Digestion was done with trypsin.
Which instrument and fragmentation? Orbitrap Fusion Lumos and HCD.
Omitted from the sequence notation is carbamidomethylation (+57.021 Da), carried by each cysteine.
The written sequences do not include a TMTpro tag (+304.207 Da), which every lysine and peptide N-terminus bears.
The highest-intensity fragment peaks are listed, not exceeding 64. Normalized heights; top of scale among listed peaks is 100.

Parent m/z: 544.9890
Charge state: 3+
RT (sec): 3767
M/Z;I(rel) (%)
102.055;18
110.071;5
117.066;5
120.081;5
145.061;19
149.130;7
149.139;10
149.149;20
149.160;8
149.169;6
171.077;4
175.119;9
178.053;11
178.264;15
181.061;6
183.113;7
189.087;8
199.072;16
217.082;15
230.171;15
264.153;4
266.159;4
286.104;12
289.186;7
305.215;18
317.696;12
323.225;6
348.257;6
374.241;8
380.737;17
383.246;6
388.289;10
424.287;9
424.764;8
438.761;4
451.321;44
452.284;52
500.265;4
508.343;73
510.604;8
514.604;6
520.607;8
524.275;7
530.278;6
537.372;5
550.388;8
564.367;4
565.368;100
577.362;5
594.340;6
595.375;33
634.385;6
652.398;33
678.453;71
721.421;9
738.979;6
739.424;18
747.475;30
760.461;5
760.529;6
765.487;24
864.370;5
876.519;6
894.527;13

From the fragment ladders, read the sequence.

The precursor at m/z 544.9890, charge 3+, has a neutral mass of 1631.945 Da.

y ions in order from the C-terminus, measured from water plus a proton (19.018):
y1 451.321: +432.303 = K(+304.21)
y2 508.343: +57.022 = G
y3 595.375: +87.032 = S
y4 652.398: +57.023 = G
y5 739.424: +87.026 = S
From the final y ion to the whole peptide (MH+): 893.53 = a gap of unknown composition

Start at 1.007 (a proton) and follow the b series from the N-terminus:
b1 452.284: +451.277 = F with the terminal +304.21
b2 565.368: +113.084 = L/I
b3 678.453: +113.085 = L/I
b4 765.487: +87.034 = S
b5 894.527: +129.040 = E

The spectrum matches FLLSESGSGK, whose calculated mass is 1631.938 Da. The steps do not tell L from I, so the letters chosen there are not shown by the ladders.

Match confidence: 0.99
Explained peaks:
- E immonium, 102.055
- internal-SG-CO, 117.066
- F immonium, 120.081
- internal-SG, 145.061
- internal-SE-CO, 189.087
- internal-SE-H2O, 199.072
- internal-SE, 217.082
- y3-H2O++, 289.186
- cleaved tag, 305.215
- y4-H2O++, 317.696
- a1+, 424.287
- y1+, 451.321
- b1+, 452.284
- y2+, 508.343
- a2+, 537.372
- b2+, 565.368
- y3-H2O+, 577.362
- y3+, 595.375
- y4-H2O+, 634.385
- y4+, 652.398
- b3+, 678.453
- y5-H2O+, 721.421
- y5+, 739.424
- b4-H2O+, 747.475
- b4+, 765.487
- b5-H2O+, 876.519
- b5+, 894.527